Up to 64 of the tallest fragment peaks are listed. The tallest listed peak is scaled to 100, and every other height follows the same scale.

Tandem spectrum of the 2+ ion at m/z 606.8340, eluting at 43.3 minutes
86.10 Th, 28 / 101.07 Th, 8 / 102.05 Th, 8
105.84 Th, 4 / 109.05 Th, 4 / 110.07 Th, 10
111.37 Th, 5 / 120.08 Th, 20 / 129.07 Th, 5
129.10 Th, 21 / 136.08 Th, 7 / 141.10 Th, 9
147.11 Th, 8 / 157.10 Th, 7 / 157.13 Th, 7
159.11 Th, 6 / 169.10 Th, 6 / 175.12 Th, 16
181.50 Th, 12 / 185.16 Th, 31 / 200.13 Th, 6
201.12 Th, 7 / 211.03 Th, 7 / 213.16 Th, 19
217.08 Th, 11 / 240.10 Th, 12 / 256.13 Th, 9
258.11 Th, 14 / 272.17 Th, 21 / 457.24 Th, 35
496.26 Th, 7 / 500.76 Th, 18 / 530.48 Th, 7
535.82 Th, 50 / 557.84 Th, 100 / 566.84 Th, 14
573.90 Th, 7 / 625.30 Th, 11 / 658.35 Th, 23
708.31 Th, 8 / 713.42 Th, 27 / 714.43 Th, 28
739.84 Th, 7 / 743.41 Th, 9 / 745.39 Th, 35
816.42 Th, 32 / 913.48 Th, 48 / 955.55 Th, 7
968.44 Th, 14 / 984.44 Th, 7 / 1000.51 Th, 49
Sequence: LVSPASGLSEPR (99%)
Modifications: none | Elemental formula: C52H89N15O18 | Mass error: +2.0 ppm | Intensity explained: 46% | Bonds covered: 7 of 11 | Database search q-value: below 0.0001 | Source protein: Tyrosine kinase-like (TKL) protein (TGME49_253860, S8GIU3) | Taxon: Toxoplasma gondii | Neutral mass: 1211.653 Da | Order not shown by the fragments: L1-V2, G7-E10
Assignments:
y_10 1000.51
y_9 913.48
y_7 745.39
y_9++ 457.24
y_8 816.42
a_2 185.16
imm L/I 86.10
y_6 658.35
y_2 272.17
b_2 213.16
y_10++ 500.76
y_1 175.12
int SE 217.08
int PA-CO 141.10
int SPA 256.13
imm E 102.05
int LS 201.12
int PA 169.10

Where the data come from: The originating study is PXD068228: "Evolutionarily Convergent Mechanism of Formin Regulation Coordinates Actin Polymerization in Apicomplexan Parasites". The sample originates from Toxoplasma gondii ME49. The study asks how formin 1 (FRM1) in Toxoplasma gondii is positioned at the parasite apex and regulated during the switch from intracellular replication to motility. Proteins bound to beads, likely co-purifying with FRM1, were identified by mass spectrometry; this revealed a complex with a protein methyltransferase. Sample details: strain: ME49; extract: in-gel tryptic digest. Enzymatic digestion was performed using trypsin. Tandem mass spectra were obtained on Orbitrap Eclipse.